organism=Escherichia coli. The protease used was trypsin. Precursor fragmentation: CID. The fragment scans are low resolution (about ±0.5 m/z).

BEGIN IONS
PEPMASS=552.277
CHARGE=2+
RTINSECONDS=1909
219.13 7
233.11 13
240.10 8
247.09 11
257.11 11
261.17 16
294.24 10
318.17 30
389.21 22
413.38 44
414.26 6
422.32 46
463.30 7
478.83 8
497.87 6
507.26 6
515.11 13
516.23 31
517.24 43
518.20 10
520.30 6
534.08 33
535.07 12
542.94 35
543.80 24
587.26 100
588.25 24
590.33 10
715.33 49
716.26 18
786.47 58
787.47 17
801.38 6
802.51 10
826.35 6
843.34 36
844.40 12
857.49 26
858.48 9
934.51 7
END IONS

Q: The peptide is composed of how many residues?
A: 9 amino acid residues.

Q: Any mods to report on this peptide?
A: No modifications to list.

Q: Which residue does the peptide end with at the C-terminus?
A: R, arginine.

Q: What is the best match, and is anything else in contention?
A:
#1 FLQQPDAER | 99%

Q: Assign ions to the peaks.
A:
  587.26 y5
  294.24 y5++
  715.33 y6
  843.34 y7
  422.32 y7++
  478.83 y8++
  261.17 b2
  389.21 b3
  517.24 b4
  826.35 y7-NH3
  233.11 a2
  542.94 p-H2O++
  518.20 b4 13C
  588.25 y5 13C
  716.26 y6 13C
  844.40 y7 13C

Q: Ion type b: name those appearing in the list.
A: b2, b3 and b4.